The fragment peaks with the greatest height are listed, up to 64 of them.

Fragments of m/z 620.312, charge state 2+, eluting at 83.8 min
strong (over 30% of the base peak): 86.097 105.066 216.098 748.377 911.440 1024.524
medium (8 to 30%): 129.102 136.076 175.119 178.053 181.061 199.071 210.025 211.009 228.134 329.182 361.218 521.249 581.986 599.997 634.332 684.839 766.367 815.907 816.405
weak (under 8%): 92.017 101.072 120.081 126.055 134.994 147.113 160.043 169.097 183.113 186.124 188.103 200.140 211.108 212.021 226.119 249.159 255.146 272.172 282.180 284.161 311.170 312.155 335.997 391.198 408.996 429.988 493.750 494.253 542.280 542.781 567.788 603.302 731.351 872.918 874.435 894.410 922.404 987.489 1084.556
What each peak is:
m/z 175.119: y1+ +R
m/z 361.218: y3+ +SV
m/z 521.249: y4+ +C[+57.0215]
m/z 634.332: y5+ +L
m/z 748.377: y6+ +N
m/z 911.440: y7+ +Y
m/z 1024.524: y8+ +L
m/z 216.098: b2+ +SQ
m/z 329.182: b3+ +L
m/z 731.351: y6-NH3+
m/z 894.410: y7-NH3+
m/z 567.788: y9-H2O++
m/z 199.071: b2-NH3+
m/z 311.170: b3-H2O+
m/z 312.155: b3-NH3+
m/z 188.103: a2+
m/z 200.140: internal NL-CO
m/z 228.134: internal NL
m/z 391.198: internal LYN
m/z 86.097: immonium L/I
m/z 101.072: immonium Q
m/z 136.076: immonium Y
Top hit: SQLYNLC[+57.0215]SVR, probability 99%
Modified residues: carbamidomethylation on C7
Elemental formula: C52H86N16O17S
Monoisotopic mass: 1238.6078 Da
Backbone bonds with an ion: 7 of 9
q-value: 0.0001
Precursor neutral mass: 1238.609 Da
Residues whose order the peaks leave open: S1-Q2, S8-V9

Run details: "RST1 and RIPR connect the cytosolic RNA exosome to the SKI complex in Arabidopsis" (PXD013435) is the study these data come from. The material is from Arabidopsis thaliana. Protease for the digest: trypsin. These spectra were measured on Q Exactive.